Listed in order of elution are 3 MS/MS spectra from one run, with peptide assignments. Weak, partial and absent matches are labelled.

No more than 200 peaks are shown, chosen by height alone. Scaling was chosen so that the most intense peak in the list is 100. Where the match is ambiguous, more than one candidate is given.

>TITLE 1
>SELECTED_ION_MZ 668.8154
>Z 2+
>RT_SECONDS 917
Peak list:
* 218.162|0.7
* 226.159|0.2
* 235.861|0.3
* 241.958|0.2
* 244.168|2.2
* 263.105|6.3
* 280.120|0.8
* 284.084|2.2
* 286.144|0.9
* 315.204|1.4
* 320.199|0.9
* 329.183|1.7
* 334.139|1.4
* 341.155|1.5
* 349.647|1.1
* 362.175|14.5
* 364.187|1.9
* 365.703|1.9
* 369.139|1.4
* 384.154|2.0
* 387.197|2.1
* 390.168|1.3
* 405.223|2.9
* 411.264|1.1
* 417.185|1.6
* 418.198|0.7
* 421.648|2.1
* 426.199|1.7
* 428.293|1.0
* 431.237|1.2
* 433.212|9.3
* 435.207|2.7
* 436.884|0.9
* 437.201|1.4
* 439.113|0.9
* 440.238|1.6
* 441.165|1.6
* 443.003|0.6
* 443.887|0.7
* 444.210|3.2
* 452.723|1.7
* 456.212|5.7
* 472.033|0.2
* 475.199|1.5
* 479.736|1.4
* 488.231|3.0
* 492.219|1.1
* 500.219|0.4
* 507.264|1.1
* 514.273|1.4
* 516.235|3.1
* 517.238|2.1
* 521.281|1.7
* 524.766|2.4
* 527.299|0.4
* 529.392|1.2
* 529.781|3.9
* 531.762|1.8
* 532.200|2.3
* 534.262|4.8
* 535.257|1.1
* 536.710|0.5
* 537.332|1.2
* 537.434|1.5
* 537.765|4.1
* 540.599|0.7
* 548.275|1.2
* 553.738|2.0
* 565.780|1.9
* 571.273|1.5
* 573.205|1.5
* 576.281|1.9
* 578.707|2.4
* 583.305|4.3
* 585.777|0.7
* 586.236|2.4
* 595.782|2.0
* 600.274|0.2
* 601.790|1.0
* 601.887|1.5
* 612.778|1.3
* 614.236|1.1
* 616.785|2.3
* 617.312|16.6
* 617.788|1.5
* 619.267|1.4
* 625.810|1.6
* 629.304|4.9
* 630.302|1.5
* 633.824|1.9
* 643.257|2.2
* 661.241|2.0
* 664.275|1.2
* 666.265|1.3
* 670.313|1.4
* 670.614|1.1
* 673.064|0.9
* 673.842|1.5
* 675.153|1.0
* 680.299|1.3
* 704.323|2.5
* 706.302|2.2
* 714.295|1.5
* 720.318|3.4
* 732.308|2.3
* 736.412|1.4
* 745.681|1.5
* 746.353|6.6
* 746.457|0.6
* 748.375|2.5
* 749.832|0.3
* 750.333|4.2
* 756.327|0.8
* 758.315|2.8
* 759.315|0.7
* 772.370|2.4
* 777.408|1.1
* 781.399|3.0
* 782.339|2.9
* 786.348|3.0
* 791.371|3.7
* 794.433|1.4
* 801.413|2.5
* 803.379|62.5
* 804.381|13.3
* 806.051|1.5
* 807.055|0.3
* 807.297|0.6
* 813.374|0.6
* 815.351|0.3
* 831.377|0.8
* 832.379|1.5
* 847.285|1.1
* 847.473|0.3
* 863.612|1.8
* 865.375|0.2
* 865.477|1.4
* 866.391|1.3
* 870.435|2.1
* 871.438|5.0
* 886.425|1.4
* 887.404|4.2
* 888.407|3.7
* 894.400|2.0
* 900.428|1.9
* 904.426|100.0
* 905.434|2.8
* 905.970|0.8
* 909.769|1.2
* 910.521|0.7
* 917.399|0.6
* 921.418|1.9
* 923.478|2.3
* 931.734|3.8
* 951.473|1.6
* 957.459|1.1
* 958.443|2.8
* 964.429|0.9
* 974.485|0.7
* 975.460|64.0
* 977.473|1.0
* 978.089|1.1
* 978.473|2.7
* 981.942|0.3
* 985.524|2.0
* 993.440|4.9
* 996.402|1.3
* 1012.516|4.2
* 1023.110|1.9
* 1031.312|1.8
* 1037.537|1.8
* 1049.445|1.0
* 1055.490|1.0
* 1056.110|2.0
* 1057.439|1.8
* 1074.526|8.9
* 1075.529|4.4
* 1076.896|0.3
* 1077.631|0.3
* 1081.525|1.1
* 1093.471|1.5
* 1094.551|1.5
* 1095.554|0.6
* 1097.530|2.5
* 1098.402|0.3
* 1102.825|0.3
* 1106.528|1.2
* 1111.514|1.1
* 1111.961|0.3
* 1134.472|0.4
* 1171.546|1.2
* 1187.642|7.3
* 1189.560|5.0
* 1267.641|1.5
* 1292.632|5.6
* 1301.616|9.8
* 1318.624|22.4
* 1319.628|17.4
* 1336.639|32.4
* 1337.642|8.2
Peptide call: FDVATGEC[Propionamide]QAPK (prob. 70%)
Matched peaks: 904.426 y8 | 975.460 y9 | 803.379 y7 | 617.312 y5 | 362.175 b3 | 804.381 y7+i | 433.212 b4 | 1074.526 y10 | 746.353 y6 | 263.105 b2 | 1189.560 y11 | 534.262 b5 | 1075.529 y10+i | 887.404 y8-NH3 | 537.765 y10^2 | 888.407 y8-NH3+i | 720.318 b7 | 444.210 y8-NH3^2 | 786.348 y7-NH3 | 488.231 y9^2 | 905.434 y8+i | 958.443 y9-NH3 | 244.168 y2 | 329.183 int VATG | 452.723 y8^2 | 1093.471 b10 | 886.425 y8-H2O | 315.204 y3 | 1171.546 y11-H2O | 957.459 y9-H2O | 286.144 int DVA | 600.274 y5-NH3 | 226.159 y2-H2O

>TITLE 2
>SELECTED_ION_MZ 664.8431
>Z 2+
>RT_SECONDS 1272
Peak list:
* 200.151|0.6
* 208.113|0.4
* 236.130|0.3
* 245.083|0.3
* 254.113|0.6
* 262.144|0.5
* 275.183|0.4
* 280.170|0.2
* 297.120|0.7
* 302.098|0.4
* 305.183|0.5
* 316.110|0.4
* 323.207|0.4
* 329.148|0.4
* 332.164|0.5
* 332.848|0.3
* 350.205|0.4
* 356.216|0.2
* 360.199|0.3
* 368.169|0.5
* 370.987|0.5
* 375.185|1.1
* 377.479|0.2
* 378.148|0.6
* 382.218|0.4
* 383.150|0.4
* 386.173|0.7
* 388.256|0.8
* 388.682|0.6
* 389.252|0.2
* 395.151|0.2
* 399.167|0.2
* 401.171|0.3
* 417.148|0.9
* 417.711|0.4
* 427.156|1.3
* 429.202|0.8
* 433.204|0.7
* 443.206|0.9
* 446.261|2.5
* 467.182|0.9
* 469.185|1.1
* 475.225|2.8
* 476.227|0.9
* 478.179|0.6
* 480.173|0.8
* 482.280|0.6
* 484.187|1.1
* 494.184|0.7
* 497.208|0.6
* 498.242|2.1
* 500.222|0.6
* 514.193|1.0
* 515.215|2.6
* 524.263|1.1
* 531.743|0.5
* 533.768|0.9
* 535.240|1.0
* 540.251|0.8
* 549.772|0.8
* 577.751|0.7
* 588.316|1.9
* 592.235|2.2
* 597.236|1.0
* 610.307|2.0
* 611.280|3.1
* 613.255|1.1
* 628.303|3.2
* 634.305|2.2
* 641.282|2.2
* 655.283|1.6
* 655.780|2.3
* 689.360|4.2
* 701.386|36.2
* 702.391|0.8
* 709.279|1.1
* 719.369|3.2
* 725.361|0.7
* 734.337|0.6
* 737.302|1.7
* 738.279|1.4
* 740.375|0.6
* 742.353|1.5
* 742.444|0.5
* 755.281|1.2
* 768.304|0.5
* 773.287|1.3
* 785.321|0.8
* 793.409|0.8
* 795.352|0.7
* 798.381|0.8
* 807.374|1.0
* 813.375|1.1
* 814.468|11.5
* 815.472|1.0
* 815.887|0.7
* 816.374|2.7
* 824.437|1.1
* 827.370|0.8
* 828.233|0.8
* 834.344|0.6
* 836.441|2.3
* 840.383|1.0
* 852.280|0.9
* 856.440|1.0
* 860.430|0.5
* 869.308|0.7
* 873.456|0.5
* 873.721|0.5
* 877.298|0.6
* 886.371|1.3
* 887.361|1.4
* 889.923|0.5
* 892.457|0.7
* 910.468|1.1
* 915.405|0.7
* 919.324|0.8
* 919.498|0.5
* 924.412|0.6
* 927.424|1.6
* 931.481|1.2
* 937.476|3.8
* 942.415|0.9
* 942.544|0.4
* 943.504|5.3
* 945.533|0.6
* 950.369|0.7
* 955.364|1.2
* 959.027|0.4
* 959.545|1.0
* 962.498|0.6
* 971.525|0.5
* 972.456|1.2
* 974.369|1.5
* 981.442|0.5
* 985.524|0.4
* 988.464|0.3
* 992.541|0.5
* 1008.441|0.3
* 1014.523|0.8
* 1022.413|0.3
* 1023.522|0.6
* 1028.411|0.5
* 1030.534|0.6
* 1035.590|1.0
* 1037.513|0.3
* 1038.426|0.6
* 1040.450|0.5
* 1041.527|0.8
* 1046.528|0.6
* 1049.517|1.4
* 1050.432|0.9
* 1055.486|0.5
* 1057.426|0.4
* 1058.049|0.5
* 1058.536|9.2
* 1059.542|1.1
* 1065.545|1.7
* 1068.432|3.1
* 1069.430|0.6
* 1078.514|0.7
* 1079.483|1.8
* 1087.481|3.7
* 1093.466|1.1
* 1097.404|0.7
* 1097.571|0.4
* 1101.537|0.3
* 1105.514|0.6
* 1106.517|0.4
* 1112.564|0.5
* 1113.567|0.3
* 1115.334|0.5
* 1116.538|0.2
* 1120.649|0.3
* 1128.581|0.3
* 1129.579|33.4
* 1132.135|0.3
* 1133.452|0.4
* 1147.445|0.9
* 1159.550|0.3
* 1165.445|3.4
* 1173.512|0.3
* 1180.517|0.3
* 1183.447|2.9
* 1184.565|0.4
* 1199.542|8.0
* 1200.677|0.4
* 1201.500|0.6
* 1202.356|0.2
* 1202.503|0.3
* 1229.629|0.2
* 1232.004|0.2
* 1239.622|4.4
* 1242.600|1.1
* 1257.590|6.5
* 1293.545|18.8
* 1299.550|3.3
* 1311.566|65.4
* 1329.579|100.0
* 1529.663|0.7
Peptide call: AQADELPSQ[Deamidated]LAGK (prob. 40%)
Matched peaks: 701.386 y7 | 1129.579 y11 | 814.468 y8 | 1058.536 y10 | 943.504 y9 | 1239.622 y12-H2O | 628.303 b6 | 611.280 b6-NH3 | 515.215 b5 | 1059.542 y10+i | 815.472 y8+i | 388.256 y4 | 702.391 y7+i | 429.202 int ADEL | 1041.527 y10-NH3 | 725.361 b7 | 386.173 b4 | 795.352 b8-NH3 | 497.208 b5-H2O | 254.113 b3-NH3 | 924.412 b9-NH3 | 1112.564 y11-NH3 | 1113.567 y11-NH3+i

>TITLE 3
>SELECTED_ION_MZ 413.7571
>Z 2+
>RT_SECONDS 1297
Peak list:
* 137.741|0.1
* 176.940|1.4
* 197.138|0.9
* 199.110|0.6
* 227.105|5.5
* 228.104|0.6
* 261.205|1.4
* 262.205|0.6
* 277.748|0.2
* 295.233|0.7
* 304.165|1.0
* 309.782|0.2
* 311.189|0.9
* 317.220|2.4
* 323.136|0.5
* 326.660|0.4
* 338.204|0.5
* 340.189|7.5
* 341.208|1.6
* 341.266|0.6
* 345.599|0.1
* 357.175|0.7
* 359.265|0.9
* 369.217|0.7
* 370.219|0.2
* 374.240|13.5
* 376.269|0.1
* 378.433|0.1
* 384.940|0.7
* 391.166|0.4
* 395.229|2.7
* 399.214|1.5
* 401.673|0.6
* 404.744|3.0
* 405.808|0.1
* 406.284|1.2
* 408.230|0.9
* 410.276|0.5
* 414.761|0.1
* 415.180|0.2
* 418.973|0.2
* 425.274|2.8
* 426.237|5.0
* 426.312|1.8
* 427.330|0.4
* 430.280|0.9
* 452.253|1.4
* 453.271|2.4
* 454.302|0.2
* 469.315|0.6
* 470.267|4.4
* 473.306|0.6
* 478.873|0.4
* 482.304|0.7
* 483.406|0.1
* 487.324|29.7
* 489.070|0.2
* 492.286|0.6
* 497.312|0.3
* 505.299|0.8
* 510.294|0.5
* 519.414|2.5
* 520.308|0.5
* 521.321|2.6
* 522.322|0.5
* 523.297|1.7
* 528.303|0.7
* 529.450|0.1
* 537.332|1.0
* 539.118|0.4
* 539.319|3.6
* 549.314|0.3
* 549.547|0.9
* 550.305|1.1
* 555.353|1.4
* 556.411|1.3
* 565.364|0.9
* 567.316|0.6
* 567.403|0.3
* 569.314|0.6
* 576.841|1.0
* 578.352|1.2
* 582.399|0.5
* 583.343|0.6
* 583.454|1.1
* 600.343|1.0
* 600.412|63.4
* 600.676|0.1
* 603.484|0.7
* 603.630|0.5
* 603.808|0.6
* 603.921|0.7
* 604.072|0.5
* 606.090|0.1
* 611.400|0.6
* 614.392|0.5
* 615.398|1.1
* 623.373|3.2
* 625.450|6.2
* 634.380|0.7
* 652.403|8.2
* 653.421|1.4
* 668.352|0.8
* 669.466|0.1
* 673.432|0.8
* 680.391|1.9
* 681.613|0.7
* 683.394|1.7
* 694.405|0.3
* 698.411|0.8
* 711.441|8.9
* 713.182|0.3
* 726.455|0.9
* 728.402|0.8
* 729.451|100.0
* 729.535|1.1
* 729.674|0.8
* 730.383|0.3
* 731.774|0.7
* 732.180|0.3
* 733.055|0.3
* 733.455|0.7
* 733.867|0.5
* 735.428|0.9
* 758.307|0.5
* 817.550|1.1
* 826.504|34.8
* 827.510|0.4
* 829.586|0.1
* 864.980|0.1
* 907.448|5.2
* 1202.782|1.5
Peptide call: PEILGGLK (prob. 99%)
Mods: none; Error: +4.4 ppm; Protein: ATP synthase F1, delta subunit (AM587_10004039, W2HKT2)
Matched peaks: 729.451 y7 | 600.412 y6 | 826.504 prec | 487.324 y5 | 374.240 y4 | 711.441 y7-H2O | 652.403 a7 | 340.189 b3 | 227.105 b2 | 539.319 a6 | 404.744 prec-H2O^2 | 425.274 a4 | 453.271 b4 | 317.220 y3 | 680.391 b7 | 199.110 a2 | 567.316 b6 | 492.286 b5-H2O | 510.294 b5 | 827.510 prec+i | 549.314 b6-H2O

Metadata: Sample origin: Phytophthora nicotianae. Experimental condition: material: zoospore flagella membrane fraction; time: zoospore stage; medium: V8 liquid medium, then 2% water agar for 7 days, zoospores released in water; extract: membrane-enriched (Mem-PER), SDS-PAGE gel band in-gel tryptic digest. The peptides result from digestion with trypsin. Recorded on timsTOF Pro.